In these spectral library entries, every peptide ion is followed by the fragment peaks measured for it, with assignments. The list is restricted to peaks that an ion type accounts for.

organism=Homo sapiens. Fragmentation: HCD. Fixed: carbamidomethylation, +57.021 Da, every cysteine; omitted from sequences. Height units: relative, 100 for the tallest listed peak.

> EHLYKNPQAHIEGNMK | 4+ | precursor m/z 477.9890
[110.071, 39] = Imm-H, [129.102, 65] = y1-H2O
[130.086, 18] = y1-NH3, [136.076, 20] = Imm-Y
[147.113, 22] = y1, [198.123, 12] = int. PQ-CO
[226.118, 32] = int. PQ, [249.098, 100] = b2-H2O
[251.150, 10] = int. HL, [267.108, 50] = b2
[278.153, 13] = y2, [283.103, 6] = int. EGN-H2O
[292.166, 8] = int. YK, [297.155, 11] = int. PQA
[301.114, 8] = int. EGN, [362.182, 51] = b3-H2O
[375.522, 28] = y10^3, [380.192, 45] = b3
[384.194, 12] = b6-H2O^2, [414.704, 11] = y7^2
[434.211, 19] = int. PQAH, [449.217, 33] = y4
[473.487, 8] = precursor-H2O^4, [473.737, 8] = precursor-NH3^4
[505.248, 11] = y9-H2O^2, [505.741, 17] = y9-NH3^2
[510.589, 8] = y13^3, [514.256, 6] = y9^2
[525.246, 16] = b4-H2O, [543.260, 9] = b4
[547.295, 10] = int. PQAHI, [548.287, 10] = y14^3
[560.248, 12] = y5-H2O, [562.779, 83] = y10^2
[578.259, 53] = y5, [600.798, 10] = b10-H2O^2
[619.799, 17] = y11^2, [653.341, 7] = b5-H2O
[676.344, 11] = int. PQAHIE, [683.847, 10] = y12^2
[691.343, 29] = y6, [767.382, 8] = b6-H2O
[828.401, 18] = y7, [899.438, 27] = y8
[1124.551, 7] = y10
How sure: 99%

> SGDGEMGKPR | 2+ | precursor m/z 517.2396
[117.066, 9] = a2, [145.061, 27] = b2
[159.076, 3] = int. GE-CO, [173.056, 5] = int. GD
[175.119, 12] = y1, [186.123, 5] = int. GK
[187.071, 11] = int. GE, [230.077, 4] = int. GDG
[242.076, 5] = b3-H2O, [255.144, 5] = y2-NH3
[260.087, 22] = b3, [272.171, 54] = y2
[284.087, 3] = int. DGE-H2O, [294.667, 11] = y5^2
[299.099, 4] = b4-H2O, [302.098, 11] = int. DGE
[317.109, 9] = b4, [317.163, 4] = int. MGK
[350.183, 6] = y6-H2O^2, [359.119, 4] = int. GDGE
[359.189, 3] = y6^2, [378.694, 4] = y7-H2O^2
[387.699, 42] = y7^2, [400.266, 11] = y3
[418.155, 4] = a5, [428.140, 16] = b5-H2O
[436.206, 3] = y8-H2O^2, [445.212, 25] = y8^2
[446.150, 13] = b5, [457.287, 85] = y4
[464.718, 3] = y9-H2O^2, [473.722, 21] = y9^2
[508.235, 15] = precursor-H2O^2, [559.180, 4] = b6-H2O
[571.303, 4] = y5-NH3, [577.190, 3] = b6
[588.328, 100] = y5, [616.202, 3] = b7-H2O
[699.358, 4] = y6-H2O, [717.371, 21] = y6
[757.366, 3] = y7-NH3, [774.391, 49] = y7
[871.412, 3] = y8-H2O, [889.418, 23] = y8
[946.438, 6] = y9
How sure: 99%

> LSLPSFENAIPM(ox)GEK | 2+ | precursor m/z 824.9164
[120.081, 12] = Imm-F, [129.102, 7] = y1-H2O
[130.086, 4] = y1-NH3, [147.113, 6] = y1
[157.097, 9] = int. PS-CO, [159.076, 2] = int. GE-CO
[167.082, 4] = int. PS-H2O, [173.128, 8] = a2
[183.113, 5] = b2-H2O, [185.092, 13] = int. PS
[187.072, 5] = int. GE, [201.123, 15] = b2
[296.197, 11] = b3-H2O, [298.176, 2] = int. SLP
[314.150, 7] = int. PSF-H2O, [332.161, 6] = int. PSF
[333.177, 7] = y3, [431.159, 4] = int. PM(ox)GE
[461.203, 11] = int. PSFE, [480.212, 2] = y4
[513.267, 33] = y5-CH4SO, [559.255, 5] = y5-H2O
[575.246, 4] = int. PSFEN, [577.264, 100] = y5
[626.352, 5] = y6-CH4SO, [636.317, 14] = y12-CH4SO^2
[646.283, 13] = int. PSFENA, [659.312, 2] = y12-H2O^2
[659.807, 4] = y12-NH3^2, [668.315, 49] = y12^2
[690.347, 10] = y6, [692.860, 4] = y13-CH4SO^2
[697.388, 2] = y7-CH4SO, [724.859, 6] = y13^2
[759.365, 16] = y14-H2O^2, [761.383, 9] = y7
[811.432, 4] = y8-CH4SO, [875.429, 13] = y8
[940.475, 5] = y9-CH4SO, [1004.472, 14] = y9
[1151.543, 11] = y10, [1174.573, 4] = y11-CH4SO
[1238.571, 12] = y11, [1271.622, 11] = y12-CH4SO
[1335.625, 27] = y12
How sure: 99%